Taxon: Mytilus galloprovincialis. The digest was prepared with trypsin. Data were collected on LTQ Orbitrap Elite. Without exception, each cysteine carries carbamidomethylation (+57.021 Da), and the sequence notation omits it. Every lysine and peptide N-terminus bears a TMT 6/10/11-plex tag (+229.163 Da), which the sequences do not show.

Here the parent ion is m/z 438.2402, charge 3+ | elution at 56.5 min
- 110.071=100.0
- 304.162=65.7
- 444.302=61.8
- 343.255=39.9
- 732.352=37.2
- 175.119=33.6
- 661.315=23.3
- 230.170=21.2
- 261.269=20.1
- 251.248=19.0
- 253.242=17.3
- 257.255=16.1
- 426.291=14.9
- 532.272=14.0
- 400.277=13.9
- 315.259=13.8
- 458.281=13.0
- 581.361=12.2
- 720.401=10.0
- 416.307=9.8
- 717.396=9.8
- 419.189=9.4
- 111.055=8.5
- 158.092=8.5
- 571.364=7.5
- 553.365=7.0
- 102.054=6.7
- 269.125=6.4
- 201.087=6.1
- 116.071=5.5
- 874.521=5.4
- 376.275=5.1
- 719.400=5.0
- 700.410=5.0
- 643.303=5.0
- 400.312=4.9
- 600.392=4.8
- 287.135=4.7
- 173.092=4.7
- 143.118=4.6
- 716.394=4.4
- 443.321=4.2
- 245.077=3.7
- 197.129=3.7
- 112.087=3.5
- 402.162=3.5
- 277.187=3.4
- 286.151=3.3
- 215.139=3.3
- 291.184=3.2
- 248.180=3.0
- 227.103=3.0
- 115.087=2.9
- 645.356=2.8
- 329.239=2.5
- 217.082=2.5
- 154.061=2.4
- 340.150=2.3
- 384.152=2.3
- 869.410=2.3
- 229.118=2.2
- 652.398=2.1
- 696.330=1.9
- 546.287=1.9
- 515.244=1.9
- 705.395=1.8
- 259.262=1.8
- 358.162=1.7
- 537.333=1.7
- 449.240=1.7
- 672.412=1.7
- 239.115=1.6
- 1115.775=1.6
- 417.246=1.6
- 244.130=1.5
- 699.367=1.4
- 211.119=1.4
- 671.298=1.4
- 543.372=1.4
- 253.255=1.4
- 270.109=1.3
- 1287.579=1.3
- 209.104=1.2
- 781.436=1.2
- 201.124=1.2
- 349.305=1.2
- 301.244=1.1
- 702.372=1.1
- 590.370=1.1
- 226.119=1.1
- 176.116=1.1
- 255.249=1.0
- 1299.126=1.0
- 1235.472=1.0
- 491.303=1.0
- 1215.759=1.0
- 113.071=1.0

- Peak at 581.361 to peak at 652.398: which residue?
  They sit 71.037 apart, and that matches alanine (A) (residue mass 71.037).

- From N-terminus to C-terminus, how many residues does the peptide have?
  9 residues in total.

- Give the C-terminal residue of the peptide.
  That is arginine (R).

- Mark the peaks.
  175.119 is y1 +R; 304.162 is y2 +E; 419.189 is y3 +D; 532.272 is y4 +L; 661.315 is y5 +E; 732.352 is y6 +A; 869.410 is y7 +H; 343.255 is b1 +L; 444.302 is b2 +T; 581.361 is b3 +H; 291.184 is b3++; 652.398 is b4 +A; 781.436 is b5 +E; 158.092 is y1-NH3; 286.151 is y2-H2O; 287.135 is y2-NH3; 402.162 is y3-NH3; 515.244 is y4-NH3; 643.303 is y5-H2O; 426.291 is b2-H2O; 315.259 is a1; 416.307 is a2; 553.365 is a3; 173.092 is internal AE-CO; 201.087 is internal AE; 201.124 is internal LD-CO; 209.104 is internal HA; 211.119 is internal TH-CO; 217.082 is internal DE-CO; 229.118 is internal LD; 239.115 is internal TH; 245.077 is internal DE; 340.150 is internal ELD-H2O; 358.162 is internal ELD; 102.054 is immonium E; 110.071 is immonium H; 112.087 is immonium R-NH3; 230.170 is cleaved tag

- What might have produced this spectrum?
  LTHAELDER [99%]

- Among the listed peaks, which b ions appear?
  b1, b2, b3, b4 and b5.

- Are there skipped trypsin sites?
  None were missed.

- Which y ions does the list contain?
  y1, y2, y3, y4, y5, y6 and y7.